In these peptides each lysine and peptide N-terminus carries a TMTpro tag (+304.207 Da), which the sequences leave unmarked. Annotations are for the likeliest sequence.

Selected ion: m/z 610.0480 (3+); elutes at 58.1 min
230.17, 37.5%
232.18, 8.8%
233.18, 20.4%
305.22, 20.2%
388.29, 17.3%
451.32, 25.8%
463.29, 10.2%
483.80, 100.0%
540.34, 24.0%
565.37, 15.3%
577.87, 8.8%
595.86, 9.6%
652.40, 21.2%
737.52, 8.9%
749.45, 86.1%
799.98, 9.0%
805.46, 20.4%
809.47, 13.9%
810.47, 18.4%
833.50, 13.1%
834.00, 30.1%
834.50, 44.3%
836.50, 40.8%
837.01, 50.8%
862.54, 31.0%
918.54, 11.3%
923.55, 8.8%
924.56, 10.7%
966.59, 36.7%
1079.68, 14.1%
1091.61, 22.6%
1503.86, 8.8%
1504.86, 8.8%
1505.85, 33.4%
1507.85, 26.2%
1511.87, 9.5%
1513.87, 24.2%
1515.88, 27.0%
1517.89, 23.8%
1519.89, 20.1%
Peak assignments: 451.32 y1 | 565.37 y2 | 652.40 y3 | 749.45 y4 | 862.54 y5 | 1091.61 y8 | 737.52 b1 | 966.59 b4 | 483.80 b4++ | 1079.68 b5 | 540.34 b5++ | 305.22 whole tag
Best hit: KGGDLPSNK
P(correct): 0.99
Mods: only the fixed ones | Molecular formula: C62[13C]21H141N15[15N]6O23 | Mass error: +10.2 ppm | Explained intensity: 42% | Backbone bonds with an ion: 6 of 8 | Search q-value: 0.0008 | Measured neutral mass: 1827.122 Da | Residues the ladder does not order: G2-D4

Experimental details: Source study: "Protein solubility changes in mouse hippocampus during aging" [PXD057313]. The origin of the sample is Mus musculus. Digestion: trypsin. For these measurements the instrument was Orbitrap Exploris 480 and fragmentation was done by HCD.